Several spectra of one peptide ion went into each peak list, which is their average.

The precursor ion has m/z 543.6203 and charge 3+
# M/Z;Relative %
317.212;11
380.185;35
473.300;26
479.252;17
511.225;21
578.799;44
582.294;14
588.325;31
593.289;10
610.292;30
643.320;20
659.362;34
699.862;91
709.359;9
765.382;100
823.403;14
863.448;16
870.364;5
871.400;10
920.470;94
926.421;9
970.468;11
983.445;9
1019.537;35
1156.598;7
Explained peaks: 317.212 (y3); 473.300 (y5); 588.325 (y6); 659.362 (y7); 863.448 (y9); 920.470 (y10); 1019.537 (y11); 1156.598 (y12); 578.799 (y12^2); 643.320 (y13^2); 699.862 (y14^2); 765.382 (y15^2); 610.292 (b5); 709.359 (b6); 823.403 (b8); 970.468 (b9); 582.294 (a5); 380.185 (LEH internal); 479.252 (LEHV internal); 511.225 (MLEH internal)
Candidate peptides:
1. VMLEHVGGFADGVAVK (99%)
Calculated monoisotopic mass: 1627.8392 Da
Bonds covered: 12 of 15
Order not fixed by the main ion series: G12-V13, A14-K16

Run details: The material is from Zea mays. Ions fragmented via CID.